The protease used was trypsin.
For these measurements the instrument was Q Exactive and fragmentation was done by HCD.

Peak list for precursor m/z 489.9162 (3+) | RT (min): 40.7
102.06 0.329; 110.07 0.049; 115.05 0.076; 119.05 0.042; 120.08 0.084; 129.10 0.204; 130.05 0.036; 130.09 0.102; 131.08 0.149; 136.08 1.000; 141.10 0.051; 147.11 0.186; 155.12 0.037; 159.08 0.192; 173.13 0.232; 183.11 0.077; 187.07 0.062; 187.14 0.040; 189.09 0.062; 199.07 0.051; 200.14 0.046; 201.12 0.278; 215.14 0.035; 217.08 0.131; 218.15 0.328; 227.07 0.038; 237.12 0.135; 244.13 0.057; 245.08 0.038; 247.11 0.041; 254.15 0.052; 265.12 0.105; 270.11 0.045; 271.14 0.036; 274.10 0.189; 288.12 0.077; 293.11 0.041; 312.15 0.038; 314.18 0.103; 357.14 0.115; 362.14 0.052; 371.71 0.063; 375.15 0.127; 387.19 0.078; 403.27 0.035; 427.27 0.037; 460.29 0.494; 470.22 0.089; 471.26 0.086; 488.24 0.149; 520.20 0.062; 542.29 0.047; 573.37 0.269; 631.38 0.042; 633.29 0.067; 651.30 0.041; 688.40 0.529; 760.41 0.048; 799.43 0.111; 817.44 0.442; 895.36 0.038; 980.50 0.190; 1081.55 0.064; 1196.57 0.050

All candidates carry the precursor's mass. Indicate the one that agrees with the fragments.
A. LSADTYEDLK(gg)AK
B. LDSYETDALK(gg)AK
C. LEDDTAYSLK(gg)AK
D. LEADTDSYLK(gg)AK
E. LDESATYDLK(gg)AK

Answer A: LSADTYEDLK(gg)AK. Per candidate, the matched b and y ions number 14 for A, 5 for B, 5 for C, 5 for D and 6 for E.

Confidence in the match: firm
Annotated peaks: 136.08: imm. Y, 688.40: y5, 460.29: y3, 817.44: y6, 102.06: imm. E, 218.15: y2, 201.12: b2, 573.37: y4, 173.13: a2, 129.10: y1-H2O, 159.08: int. SA, 980.50: y7, 274.10: int. SAD, 147.11: y1, 131.08: int. SA-CO, 488.24: b5, 237.12: int. TY-CO, 217.08: int. DT, 375.15: int. SADT, 799.43: y6-H2O, 265.12: int. TY, 314.18: int. K(gg)A, 130.09: y1-NH3, 470.22: b5-H2O, 387.19: b4, 183.11: b2-H2O, 288.12: int. ADT, 633.29: b6-H2O, 1081.55: y8, 189.09: int. DT-CO, 187.07: int. AD, 254.15: b3-H2O, 199.07: int. DT-H2O, 1196.57: y9, 542.29: int. DLK(gg)A, 200.14: y2-H2O, 270.11: int. ADT-H2O, 247.11: int. TY-H2O, 293.11: int. YE, 651.30: b6, 227.07: int. ED-H2O, 895.36: b8, 245.08: int. ED, 427.27: int. LK(gg)A